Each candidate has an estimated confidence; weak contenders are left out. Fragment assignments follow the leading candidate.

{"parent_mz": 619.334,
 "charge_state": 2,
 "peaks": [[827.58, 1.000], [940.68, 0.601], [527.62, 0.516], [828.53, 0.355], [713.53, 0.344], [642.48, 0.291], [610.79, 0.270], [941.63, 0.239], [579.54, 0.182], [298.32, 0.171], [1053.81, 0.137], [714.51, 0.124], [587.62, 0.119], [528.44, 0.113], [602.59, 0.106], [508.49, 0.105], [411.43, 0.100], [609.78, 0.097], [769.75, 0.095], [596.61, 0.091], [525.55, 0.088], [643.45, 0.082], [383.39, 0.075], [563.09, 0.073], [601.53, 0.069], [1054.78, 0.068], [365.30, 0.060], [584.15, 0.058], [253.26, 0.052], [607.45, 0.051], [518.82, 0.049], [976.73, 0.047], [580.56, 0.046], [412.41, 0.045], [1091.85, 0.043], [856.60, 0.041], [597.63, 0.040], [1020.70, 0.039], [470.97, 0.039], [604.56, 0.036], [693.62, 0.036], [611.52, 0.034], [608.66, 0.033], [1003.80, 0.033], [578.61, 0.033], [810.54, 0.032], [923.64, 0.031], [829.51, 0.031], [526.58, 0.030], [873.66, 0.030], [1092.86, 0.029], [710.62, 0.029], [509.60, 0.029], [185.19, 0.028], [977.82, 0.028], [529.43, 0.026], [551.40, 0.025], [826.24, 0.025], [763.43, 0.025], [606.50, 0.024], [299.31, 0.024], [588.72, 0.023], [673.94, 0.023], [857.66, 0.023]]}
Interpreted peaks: 185.19 is b2+ | 298.32 is b3+ | 365.30 is y3+ | 383.39 is a4+ | 411.43 is b4+ | 470.97 is y8++ | 508.49 is b5-NH3+ | 509.60 is b5-NH3+ M+1 | 525.55 is b5+ | 526.58 is b5+ M+1 | 527.62 is y9++ | 528.44 is y4+ | 529.43 is y4+ M+1 | 563.09 is y10++ | 578.61 is b6-H2O+ | 579.54 is b6-NH3+ | 580.56 is b6-NH3+ M+1 | 596.61 is b6+ | 597.63 is b6+ M+1 | 610.79 is precursor-H2O++ | 642.48 is y5+ | 643.45 is y5+ M+1 | 693.62 is b7-NH3+ | 710.62 is b7+ | 713.53 is y6+ | 714.51 is y6+ M+1 | 810.54 is y7-NH3+ | 827.58 is y7+ | 828.53 is y7+ M+1 | 856.60 is b8-NH3+ | 857.66 is b8-NH3+ M+1 | 873.66 is b8+ | 923.64 is y8-NH3+ | 940.68 is y8+ | 941.63 is y8+ M+1 | 1020.70 is b9+ | 1053.81 is y9+ | 1054.78 is y9+ M+1 | 1091.85 is b10+ | 1092.86 is b10+ M+1
Candidates, best first:
- LAILNANYM(ox)AK	0.99
PTMs: oxidation on M9 | Chemical formula: C55H92N14O16S | Calculated monoisotopic mass: 1236.6536 Da | Intensity explained: 83% | Bond coverage: 10 of 10 | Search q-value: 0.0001

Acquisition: The sample originates from Selaginella moellendorffii. Conditions of this sample: run type: fraction series; material: green tissue; extract: native protein extract, size exclusion chromatography; fraction: SEC fraction 20. Enzyme: trypsin. Acquired on Orbitrap Fusion Lumos. Fragments were measured at unit resolution, so match them within 0.5 m/z.